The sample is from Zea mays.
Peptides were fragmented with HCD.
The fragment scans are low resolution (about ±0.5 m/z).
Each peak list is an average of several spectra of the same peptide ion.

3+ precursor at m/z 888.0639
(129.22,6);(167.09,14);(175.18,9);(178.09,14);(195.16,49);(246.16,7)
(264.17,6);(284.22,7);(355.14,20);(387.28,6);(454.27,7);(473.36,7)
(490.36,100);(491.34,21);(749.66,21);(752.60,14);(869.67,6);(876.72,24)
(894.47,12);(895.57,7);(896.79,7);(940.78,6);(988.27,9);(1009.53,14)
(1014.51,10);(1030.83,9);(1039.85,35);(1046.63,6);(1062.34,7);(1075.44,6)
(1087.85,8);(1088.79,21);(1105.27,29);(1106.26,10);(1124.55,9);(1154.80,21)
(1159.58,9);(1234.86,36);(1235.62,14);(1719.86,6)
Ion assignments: 490.36 -> y4, 195.16 -> b2, 1234.86 -> y22^2, 1105.27 -> y20^2, 876.72 -> b16-NH3^2, 1154.80 -> y21^2, 491.34 -> y4+i, 355.14 -> b3, 752.60 -> y14^2, 178.09 -> b3^2 or b2-NH3, 167.09 -> a2, 1009.53 -> y9, 894.47 -> y8, 1159.58 -> b10, 1124.55 -> y10, 175.18 -> y1, 988.27 -> y18^2, 454.27 -> b4, 895.57 -> y8+i, 473.36 -> y4-NH3, 1046.63 -> b9
Match: GHC(+57.02)VSFSDRLPPNADDGTMDPAFR
Confidence in the match: 90%
Next best: none in contention
Modified residues: carbamidomethylation on C3; Share of listed intensity explained: 68%; Residues whose order the peaks leave open: G1-H2, S5-F6, S7-R9, P11-A14, G17-D20, P21-F23